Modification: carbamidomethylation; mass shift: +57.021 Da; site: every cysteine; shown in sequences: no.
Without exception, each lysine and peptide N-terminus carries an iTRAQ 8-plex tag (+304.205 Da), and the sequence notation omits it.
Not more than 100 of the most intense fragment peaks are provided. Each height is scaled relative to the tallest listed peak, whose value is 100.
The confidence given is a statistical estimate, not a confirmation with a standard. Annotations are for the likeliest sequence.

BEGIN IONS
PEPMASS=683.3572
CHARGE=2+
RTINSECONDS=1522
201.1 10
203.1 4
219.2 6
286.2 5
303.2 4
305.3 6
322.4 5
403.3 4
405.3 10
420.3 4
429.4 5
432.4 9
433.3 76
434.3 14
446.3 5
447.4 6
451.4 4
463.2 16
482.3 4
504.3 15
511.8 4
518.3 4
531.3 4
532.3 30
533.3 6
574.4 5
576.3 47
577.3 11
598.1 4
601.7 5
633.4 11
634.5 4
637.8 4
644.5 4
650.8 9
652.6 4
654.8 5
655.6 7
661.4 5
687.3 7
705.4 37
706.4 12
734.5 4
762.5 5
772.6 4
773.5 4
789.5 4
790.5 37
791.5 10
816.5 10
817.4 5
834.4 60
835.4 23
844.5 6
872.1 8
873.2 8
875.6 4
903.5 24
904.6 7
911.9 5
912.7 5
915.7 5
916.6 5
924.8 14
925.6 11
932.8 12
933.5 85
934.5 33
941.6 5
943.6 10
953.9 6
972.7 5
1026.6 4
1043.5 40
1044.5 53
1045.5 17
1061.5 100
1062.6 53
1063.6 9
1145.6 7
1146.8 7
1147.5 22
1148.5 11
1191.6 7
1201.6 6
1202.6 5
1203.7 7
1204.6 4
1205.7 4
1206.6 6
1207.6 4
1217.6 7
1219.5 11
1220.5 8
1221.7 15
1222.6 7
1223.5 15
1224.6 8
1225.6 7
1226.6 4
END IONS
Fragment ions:
ion	m/z
y2 +QR	303.2
y3 +C	463.2
y4 +L	576.3
y5 +E	705.4
y6 +E	834.4
y7 +V	933.5
b1 +Q	433.3
b2 +V	532.3
b3 +E	661.4
b4 +E	790.5
b5 +L	903.5
b7 +CQ	1191.6
y2-NH3	286.2
y3-NH3	446.3
y5-H2O	687.3
y6-H2O	816.5
y7-NH3	916.6
b3-NH3	644.5
b4-NH3	773.5
a1	405.3
a2	504.3
a3	633.4
a4	762.5
a5	875.6
b1 iso1	434.3
b2 iso1	533.3
y4 iso1	577.3
y5 iso1	706.4
b4 iso1	791.5
y6 iso1	835.4
b5 iso1	904.6
y7 iso1	934.5
Candidate peptides:
- QVEELCQR (very strong, 99%)
Chemical formula: C49[13C]7H96N17[15N]O19S
Error: -1.9 ppm
Intensity explained: 48%
Bond coverage: 7 of 7
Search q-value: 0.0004
From protein: E3 ubiquitin-protein ligase BRE1B (Rnf40, Q8CJB9)
Position in protein: 206-213
Precursor neutral mass: 1364.700 Da

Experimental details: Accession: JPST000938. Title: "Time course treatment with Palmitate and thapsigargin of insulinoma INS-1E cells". Derived from Rattus rattus. Sample details: material: INS-1E insulinoma cells; strain: INS-1E. The digesting enzyme was trypsin. Instrument: LTQ Orbitrap Velos, CID. Expect fragment mass errors of up to 0.5 m/z.